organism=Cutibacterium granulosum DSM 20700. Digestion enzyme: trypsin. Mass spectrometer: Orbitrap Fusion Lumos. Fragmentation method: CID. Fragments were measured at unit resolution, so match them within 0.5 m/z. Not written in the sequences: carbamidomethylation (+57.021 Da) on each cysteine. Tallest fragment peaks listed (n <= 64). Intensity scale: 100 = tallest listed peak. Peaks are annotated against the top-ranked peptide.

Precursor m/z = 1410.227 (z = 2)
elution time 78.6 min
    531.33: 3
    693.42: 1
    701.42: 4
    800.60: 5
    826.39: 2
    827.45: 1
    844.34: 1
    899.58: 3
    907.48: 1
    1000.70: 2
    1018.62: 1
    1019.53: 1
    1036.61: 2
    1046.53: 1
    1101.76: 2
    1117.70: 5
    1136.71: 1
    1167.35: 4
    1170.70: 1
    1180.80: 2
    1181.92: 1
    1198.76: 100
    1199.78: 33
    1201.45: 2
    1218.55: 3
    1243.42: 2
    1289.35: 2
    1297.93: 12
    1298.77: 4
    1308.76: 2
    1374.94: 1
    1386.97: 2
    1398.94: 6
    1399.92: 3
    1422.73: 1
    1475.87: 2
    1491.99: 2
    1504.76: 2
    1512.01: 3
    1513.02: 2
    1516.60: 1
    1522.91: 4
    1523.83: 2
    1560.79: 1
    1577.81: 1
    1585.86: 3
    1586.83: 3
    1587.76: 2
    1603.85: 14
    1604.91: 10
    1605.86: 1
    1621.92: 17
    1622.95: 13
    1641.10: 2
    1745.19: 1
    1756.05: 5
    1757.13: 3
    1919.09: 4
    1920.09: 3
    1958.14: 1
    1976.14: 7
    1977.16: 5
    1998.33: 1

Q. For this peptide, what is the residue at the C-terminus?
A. Arginine [R].

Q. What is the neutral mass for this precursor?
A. 2818.439 Da, the result of (m/z minus 1.00728) times 2.

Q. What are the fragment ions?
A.
y5: 531.33
y7: 701.42
y8: 800.60
y9: 899.58
y10: 1000.70
y11: 1101.76
y22^2+: 1167.35
y12: 1198.76
y12 13C: 1199.78
y13: 1297.93
y13 13C: 1298.77
y14: 1398.94
y14 13C: 1399.92
b14-18: 1504.76
y15: 1512.01
y15 13C: 1513.02
b14: 1522.91
b14 13C: 1523.83
b15-18: 1603.85
b15-18 13C: 1604.91
b15: 1621.92
b15 13C: 1622.95
y16: 1641.10
y17: 1756.05
y17 13C: 1757.13
y18: 1919.09
y18 13C: 1920.09
y19-18: 1958.14
y19: 1976.14
y19 13C: 1977.16

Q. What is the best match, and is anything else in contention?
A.
1. AQGETPFLGYDELTVPTTVVGIIADGR	0.99

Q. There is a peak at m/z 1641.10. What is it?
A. m/z 1641.10 is labelled y16, which refers to the last 16 residues (ELTVPTTVVGIIADGR), charge 1+.